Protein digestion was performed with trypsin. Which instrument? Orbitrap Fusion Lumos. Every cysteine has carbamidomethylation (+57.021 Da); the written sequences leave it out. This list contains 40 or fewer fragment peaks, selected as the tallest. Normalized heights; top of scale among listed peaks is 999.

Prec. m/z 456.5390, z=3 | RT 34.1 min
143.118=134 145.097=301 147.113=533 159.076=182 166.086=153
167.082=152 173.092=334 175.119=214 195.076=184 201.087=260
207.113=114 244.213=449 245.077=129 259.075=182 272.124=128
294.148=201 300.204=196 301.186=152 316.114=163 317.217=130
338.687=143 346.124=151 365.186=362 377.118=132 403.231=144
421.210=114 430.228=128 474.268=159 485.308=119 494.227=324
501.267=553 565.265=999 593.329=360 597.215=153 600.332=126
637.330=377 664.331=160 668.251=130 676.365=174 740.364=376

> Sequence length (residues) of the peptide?
13 residues in total.

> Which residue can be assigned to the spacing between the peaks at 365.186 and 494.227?
Gap 129.041: glutamate (E), residue mass 129.043.

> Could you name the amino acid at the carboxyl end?
The residue is lysine (K).

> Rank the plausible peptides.
ASTEDEAVAEAM[Oxidation]K
How sure: very strong

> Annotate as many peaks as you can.
y1 at 147.113 | y2 at 294.148 | y3 at 365.186 | y4 at 494.227 | y5 at 565.265 | y6 at 664.331 | b2 at 159.076 | y3-CH4SO at 301.186 | y4-CH4SO at 430.228 | y5-CH4SO at 501.267 | y6-CH4SO at 600.332 | int. AEA at 272.124 | int. DEA at 316.114 | int. TED at 346.124

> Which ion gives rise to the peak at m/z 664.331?
Peak at m/z 664.331, assigned y6: the last 6 residues (VAEAMK), charge 1+.